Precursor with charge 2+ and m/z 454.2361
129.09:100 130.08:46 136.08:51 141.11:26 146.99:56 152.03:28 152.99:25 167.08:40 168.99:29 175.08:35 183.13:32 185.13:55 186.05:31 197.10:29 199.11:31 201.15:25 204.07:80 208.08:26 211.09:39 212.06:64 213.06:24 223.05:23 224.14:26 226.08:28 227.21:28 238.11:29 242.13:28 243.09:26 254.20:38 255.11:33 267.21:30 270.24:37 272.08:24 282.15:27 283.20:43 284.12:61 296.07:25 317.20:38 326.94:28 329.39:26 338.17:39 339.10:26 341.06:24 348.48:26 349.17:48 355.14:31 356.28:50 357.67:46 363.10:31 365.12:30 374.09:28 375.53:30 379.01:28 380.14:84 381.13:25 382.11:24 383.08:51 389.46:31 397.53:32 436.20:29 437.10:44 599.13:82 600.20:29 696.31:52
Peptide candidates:
1. LPNS[Phospho]VLGK - 0.99
Modified residues: phosphorylation on S4
Chemical formula: C37H67N10O14P
Calculated mass: 906.4576 Da
Matched intensity: 17%
Measured neutral mass: 906.458 Da
Stretches of unproven order: L1-P2, N3-V5
Explained peaks:
  129.09 y_1-H2O
  146.99 y_1
  183.13 a_2
  204.07 y_2
  211.09 b_2
  317.20 y_3
  696.31 y_7-H3PO4

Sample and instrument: The analysed material came from Mus musculus. Experimental condition: material: endothelial cells; extract: phosphopeptide enrichment, TiO2. Note that the instrument was Orbitrap Fusion Lumos. Expect fragment mass errors of up to 0.5 m/z.